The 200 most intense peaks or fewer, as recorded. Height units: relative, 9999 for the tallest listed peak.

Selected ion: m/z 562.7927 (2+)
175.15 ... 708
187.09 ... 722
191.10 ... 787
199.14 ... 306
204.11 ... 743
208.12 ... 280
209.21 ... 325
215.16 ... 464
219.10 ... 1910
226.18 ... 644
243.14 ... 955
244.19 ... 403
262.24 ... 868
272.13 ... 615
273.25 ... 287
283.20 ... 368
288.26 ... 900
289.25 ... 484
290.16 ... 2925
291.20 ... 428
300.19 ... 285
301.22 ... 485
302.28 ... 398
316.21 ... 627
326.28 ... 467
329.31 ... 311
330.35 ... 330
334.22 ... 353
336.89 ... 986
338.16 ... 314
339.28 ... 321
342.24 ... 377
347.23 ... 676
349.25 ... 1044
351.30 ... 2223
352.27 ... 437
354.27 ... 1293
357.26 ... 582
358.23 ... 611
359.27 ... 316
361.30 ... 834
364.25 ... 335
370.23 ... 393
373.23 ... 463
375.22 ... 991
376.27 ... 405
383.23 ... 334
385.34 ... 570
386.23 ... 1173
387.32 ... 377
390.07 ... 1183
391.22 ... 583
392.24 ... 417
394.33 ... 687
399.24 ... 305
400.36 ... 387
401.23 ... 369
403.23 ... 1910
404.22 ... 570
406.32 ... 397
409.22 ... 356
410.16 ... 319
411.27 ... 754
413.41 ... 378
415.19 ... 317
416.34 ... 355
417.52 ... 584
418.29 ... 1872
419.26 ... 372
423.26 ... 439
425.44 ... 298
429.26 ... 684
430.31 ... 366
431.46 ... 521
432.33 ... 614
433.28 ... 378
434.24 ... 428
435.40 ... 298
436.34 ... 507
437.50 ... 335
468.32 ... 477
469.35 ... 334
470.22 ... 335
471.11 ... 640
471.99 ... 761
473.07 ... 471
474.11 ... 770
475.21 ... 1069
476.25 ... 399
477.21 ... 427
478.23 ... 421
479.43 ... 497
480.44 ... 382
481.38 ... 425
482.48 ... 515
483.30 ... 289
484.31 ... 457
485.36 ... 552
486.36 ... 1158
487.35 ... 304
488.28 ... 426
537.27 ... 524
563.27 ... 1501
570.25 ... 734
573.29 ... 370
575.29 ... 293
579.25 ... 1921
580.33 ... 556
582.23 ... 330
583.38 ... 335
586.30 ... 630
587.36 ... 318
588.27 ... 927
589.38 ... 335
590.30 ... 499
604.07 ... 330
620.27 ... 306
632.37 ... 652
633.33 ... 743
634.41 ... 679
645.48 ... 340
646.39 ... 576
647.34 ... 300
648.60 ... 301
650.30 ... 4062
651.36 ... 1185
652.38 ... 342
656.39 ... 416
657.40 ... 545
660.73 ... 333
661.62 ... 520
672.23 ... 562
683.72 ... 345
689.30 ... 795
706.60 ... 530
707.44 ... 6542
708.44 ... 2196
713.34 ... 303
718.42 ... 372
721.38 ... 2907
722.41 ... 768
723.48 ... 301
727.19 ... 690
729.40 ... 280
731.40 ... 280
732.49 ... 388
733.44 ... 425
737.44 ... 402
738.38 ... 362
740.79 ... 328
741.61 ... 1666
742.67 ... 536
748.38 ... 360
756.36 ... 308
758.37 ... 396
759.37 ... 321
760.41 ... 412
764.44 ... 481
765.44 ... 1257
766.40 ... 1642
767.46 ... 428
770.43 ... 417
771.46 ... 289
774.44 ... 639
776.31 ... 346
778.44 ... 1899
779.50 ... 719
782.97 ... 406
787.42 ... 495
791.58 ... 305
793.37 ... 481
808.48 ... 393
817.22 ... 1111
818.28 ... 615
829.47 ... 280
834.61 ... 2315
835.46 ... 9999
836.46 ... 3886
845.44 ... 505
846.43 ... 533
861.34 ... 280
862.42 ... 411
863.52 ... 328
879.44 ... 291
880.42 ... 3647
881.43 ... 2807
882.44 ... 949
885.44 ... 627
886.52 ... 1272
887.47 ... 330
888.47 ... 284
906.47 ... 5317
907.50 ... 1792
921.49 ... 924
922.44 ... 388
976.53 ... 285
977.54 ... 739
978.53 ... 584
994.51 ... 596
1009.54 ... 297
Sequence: M(ox)AAGAGIK(cm)FGK
Est. probability: 75%
Other contenders: -
Precursor neutral mass: 1123.571 Da
Ions assigned: 204.11: y2, 351.30: y3, 650.30: y5, 707.44: y6, 354.27: y6^2, 778.44: y7, 835.46: y8, 906.47: y9, 977.54: y10, 219.10: b2, 290.16: b3, 347.23: b4, 475.21: b6, 588.27: b7, 774.44: b8, 921.49: b9, 272.13: b3-H2O, 570.25: b7-H2O, 756.36: b8-H2O, 191.10: a2, 262.24: a3, 418.29: b5 or y8^2, 352.27: y3+i, 476.25: b6+i, 589.38: b7+i, 651.36: y5+i, 708.44: y6+i, 779.50: y7+i, 836.46: y8+i, 907.50: y9+i, 922.44: b9+i

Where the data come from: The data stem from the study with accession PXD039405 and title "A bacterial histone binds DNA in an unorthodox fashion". Experimental condition: organism: Bdellovibrio bacteriovorus; material: cells; extract: sucrose gradient top fraction (soluble cytosolic proteins); method: LTQ Orbitrap Velos, CID, 120 min stepped gradient. Proteolysis: trypsin. MS2 fragmentation method: CID. Fragment m/z values are accurate only to about 0.5.